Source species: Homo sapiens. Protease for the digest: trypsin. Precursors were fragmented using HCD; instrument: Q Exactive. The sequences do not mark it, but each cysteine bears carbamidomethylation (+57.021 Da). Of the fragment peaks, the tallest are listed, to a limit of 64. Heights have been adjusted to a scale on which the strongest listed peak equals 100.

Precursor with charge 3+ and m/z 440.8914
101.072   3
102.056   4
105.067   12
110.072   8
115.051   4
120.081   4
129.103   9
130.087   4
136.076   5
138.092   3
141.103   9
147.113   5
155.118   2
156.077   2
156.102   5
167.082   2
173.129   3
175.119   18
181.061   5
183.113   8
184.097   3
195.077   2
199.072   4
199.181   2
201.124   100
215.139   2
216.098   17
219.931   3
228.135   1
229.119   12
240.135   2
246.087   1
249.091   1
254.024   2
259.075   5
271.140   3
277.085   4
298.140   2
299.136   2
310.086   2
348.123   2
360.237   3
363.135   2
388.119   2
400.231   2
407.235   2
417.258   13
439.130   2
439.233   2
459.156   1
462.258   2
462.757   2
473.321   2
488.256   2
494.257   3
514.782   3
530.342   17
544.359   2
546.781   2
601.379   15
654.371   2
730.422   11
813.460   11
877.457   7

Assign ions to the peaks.
175.119 -> y_1+ +R | 417.258 -> y_2+ +K[+114.0429] | 530.342 -> y_3+ +L | 601.379 -> y_4+ +A | 730.422 -> y_5+ +E | 877.457 -> y_6+ +M[+15.9949] | 439.233 -> y_6++ | 546.781 -> y_8++ +SQ | 229.119 -> b_2+ +DL | 400.231 -> y_2-NH3+ | 813.460 -> y_6-CH4SO+ | 407.235 -> y_6-CH4SO++ | 494.257 -> y_7-H2O++ | 514.782 -> y_8-CH4SO++ | 298.140 -> b_3-H2O+ | 201.124 -> a_2+ | 216.098 -> int. SQ | 249.091 -> int. M[+15.9949]E-CO | 259.075 -> int. M[+15.9949]E-H2O | 277.085 -> int. M[+15.9949]E | 348.123 -> int. M[+15.9949]EA | 363.135 -> int. SQM[+15.9949] | 101.072 -> imm Q | 102.056 -> imm E

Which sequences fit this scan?
DLSQM[+15.9949]EALK[+114.0429]R (very strong)

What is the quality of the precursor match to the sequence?
The error is +1.5 ppm, given a calculated m/z of 440.8907.

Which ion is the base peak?
Peak at m/z 201.124, assigned a_2+: the first 2 residues (DL), charge 1+, minus CO.

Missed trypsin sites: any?
Missed sites: 0.